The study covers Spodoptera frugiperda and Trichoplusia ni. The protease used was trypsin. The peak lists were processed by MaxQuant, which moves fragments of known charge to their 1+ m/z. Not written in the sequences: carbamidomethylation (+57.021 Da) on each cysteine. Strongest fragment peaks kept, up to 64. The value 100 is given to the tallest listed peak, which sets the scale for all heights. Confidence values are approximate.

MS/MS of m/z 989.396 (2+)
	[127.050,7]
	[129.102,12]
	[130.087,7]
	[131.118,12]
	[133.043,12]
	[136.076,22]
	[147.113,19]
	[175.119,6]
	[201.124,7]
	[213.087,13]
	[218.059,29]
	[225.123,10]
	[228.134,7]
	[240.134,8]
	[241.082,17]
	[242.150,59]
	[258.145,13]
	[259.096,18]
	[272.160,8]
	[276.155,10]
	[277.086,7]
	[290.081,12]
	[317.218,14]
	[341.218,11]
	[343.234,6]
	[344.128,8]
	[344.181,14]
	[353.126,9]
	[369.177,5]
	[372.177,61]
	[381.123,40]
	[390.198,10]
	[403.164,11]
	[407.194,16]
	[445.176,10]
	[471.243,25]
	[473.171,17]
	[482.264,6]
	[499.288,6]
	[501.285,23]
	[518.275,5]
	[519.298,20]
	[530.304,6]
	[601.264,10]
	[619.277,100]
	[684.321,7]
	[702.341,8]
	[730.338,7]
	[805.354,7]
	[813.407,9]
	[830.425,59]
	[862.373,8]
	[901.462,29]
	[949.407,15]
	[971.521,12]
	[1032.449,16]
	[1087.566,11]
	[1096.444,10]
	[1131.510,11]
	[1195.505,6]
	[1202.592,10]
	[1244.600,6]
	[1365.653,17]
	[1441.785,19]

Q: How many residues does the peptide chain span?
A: It has 16 residues.

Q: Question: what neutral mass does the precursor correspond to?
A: 1976.777 Da, found by subtracting 1.00728 from the m/z and multiplying the difference by 2.

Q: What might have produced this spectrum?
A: CGYCELVM[+15.9949]SGWPDMEK (confident, 99%)

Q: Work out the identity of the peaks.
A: 147.11: y1, 276.16: y2, 407.19: y3, 619.28: y5, 805.35: y6, 862.37: y7, 949.41: y8, 1096.44: y9, 1195.51: y10, 218.06: b2, 381.12: b3, 129.10: y1-H2O, 130.09: y1-NH3, 258.15: y2-H2O, 601.26: y5-H2O, 1032.45: y9-CH4SO, 1131.51: y10-CH4SO, 1244.60: y11-CH4SO, 133.04: a1, 353.13: a3, 344.13: internal PDM, 403.16: internal CEL, 473.17: internal PDME, 136.08: immonium Y